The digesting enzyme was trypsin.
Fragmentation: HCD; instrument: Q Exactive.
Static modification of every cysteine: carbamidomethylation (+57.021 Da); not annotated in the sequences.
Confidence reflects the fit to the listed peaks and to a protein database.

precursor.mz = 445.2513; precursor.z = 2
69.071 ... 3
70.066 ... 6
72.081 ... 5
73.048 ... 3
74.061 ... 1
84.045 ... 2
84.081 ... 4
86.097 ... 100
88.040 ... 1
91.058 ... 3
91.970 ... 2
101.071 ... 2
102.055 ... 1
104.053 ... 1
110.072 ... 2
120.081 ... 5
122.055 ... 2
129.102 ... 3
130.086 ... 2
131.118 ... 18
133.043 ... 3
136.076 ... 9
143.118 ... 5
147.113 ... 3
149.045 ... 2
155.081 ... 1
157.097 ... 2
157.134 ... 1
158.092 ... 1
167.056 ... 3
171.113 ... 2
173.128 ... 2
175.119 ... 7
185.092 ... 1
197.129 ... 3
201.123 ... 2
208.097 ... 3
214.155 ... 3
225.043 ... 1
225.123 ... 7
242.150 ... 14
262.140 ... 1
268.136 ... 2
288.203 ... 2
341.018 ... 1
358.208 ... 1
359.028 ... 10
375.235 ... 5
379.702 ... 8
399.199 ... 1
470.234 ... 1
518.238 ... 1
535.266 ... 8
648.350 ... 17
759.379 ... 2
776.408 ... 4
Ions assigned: 175.119 = y1, 288.203 = y2, 375.235 = y3, 535.266 = y4, 268.136 = y4^2+, 648.350 = y5, 776.408 = y6, 242.150 = b2, 158.092 = y1-NH3, 358.208 = y3-NH3, 518.238 = y4-NH3, 759.379 = y6-NH3, 379.702 = y6-H2O^2+, 225.123 = b2-NH3, 214.155 = a2, 173.128 = SL-CO internal, 201.123 = SL internal, 84.045 = immonium Q-NH3, 86.097 = immonium L/I, 101.071 = immonium Q, 133.043 = immonium C(cam)
Suggested sequence: IQLCSLR (firm, 99%)
Chemical formula: C37H68N12O11S
Monoisotopic mass: 888.4851 Da
Share of listed intensity explained: 63%
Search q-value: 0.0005
Order not shown by the fragments: none